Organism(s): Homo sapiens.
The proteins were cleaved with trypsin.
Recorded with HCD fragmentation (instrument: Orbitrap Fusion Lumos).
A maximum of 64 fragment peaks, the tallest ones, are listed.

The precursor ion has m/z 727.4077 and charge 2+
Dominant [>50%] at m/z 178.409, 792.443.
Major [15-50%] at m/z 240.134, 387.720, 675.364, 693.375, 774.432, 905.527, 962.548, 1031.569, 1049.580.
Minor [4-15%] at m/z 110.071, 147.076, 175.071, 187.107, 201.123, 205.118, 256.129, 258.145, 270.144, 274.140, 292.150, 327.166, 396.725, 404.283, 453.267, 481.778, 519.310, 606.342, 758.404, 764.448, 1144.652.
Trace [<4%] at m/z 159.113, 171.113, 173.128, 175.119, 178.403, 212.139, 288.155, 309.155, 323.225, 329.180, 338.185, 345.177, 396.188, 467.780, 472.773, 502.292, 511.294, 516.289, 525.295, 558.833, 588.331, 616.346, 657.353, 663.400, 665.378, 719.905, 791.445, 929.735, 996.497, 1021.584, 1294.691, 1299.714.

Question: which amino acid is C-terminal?
That is valine (V).

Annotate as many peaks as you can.
205.118 is y2 | 292.150 is y3 | 404.283 is b1 | 519.310 is b2 | 606.342 is b3 | 693.375 is b4 | 792.443 is b5 | 905.527 is b6 | 962.548 is b7 | 1049.580 is b8 | 187.107 is y2-H2O | 274.140 is y3-H2O | 588.331 is b3-H2O | 675.364 is b4-H2O | 774.432 is b5-H2O | 1031.569 is b8-H2O | 1144.652 is b9-H2O | 665.378 is a4 | 764.448 is a5 | 1021.584 is a8 | 147.076 is internal SS-CO | 171.113 is internal LG | 173.128 is internal SL-CO | 175.071 is internal SS | 201.123 is internal SL | 240.134 is internal LGS-H2O | 258.145 is internal LGS | 270.144 is internal SLS-H2O | 288.155 is internal SLS | 345.177 is internal GSLS

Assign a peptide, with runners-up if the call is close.
(+304.21)-VDSSVLGSLSSV
Chance of being right: 99%

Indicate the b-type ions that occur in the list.
b1, b2, b3, b4, b5, b6, b7 and b8.

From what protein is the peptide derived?
Nuclear pore complex protein Nup50 (NUP50, Q9UKX7), residues 277 to 288.

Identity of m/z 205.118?
m/z 205.118 corresponds to y2, i.e. the last 2 residues (SV), charge 1+.

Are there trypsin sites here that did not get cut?
It has none.